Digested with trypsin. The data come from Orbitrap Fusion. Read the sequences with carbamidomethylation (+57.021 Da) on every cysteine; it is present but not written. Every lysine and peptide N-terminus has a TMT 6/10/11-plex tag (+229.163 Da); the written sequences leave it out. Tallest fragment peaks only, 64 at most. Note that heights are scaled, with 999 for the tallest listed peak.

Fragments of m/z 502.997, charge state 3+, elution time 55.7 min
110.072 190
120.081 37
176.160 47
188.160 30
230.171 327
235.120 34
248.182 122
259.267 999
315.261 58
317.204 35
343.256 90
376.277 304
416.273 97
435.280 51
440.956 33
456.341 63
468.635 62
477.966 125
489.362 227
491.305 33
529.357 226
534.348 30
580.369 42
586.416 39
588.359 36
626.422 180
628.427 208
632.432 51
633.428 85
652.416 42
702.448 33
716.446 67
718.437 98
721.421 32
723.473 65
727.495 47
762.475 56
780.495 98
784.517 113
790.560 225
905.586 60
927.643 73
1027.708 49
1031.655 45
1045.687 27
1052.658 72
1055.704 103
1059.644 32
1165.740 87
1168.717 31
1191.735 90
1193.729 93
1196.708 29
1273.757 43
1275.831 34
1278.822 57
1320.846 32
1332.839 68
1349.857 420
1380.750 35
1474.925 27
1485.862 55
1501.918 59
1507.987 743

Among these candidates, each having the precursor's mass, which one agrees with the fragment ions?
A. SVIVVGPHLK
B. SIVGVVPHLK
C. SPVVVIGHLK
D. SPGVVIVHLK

Answer: A (SVIVVGPHLK).

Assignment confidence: confident, 99%
Fragment assignments:
230.171  intact tag
376.277  y1
489.362  y2
529.357  b3
628.427  b4
110.072  imm H
626.422  y3
784.517  b6
780.495  y5
416.273  b2
723.473  y4
727.495  b5
317.204  b1